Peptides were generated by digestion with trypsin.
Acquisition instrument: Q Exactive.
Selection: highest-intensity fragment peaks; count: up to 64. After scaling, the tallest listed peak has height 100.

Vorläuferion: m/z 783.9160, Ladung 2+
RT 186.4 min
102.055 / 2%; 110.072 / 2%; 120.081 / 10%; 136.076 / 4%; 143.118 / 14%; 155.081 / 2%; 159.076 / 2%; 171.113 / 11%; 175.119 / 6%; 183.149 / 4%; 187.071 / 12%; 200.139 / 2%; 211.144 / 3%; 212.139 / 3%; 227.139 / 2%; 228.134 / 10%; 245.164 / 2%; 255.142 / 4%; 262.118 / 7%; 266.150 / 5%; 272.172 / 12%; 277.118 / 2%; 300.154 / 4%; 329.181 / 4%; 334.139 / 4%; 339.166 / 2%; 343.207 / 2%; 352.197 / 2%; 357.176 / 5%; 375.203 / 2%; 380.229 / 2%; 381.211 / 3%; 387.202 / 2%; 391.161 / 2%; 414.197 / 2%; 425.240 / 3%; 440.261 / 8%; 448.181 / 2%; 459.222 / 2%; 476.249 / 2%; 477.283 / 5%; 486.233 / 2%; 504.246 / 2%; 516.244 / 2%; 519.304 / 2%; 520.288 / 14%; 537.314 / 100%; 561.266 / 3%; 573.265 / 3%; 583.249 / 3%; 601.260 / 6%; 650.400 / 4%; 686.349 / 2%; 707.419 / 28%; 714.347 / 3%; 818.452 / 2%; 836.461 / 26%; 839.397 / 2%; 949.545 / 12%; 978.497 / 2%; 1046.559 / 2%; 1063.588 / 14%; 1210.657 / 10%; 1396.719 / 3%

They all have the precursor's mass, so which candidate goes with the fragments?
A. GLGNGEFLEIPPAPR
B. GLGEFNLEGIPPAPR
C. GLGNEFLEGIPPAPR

B = GLGEFNLEGIPPAPR. Ion types: b and y; matched: 9 for A, 16 for B and 12 for C.

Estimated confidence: 99%
Labelled peaks: 175.119 y1; 272.172 y2; 343.207 y3; 440.261 y4; 537.314 y5; 650.400 y6; 707.419 y7; 836.461 y8; 949.545 y9; 1063.588 y10; 1210.657 y11; 1396.719 y13; 171.113 b2; 228.134 b3; 357.176 b4; 504.246 b5; 255.142 y2-NH3; 520.288 y5-NH3; 818.452 y8-H2O; 1046.559 y10-NH3; 339.166 b4-H2O; 486.233 b5-H2O; 601.260 b6-NH3; 714.347 b7-NH3; 143.118 a2; 200.139 a3; 329.181 a4; 476.249 a5; 159.076 int(GE-CO); 183.149 int(IP-CO); 187.071 int(GE); 211.144 int(IP); 262.118 int(FN); 266.150 int(PPA); 277.118 int(EF); 300.154 int(LGE); 334.139 int(GEF); 375.203 int(FNL); 391.161 int(EFN); 414.197 int(NLEG); 448.181 int(GEFN); 102.055 immonium E; 120.081 immonium F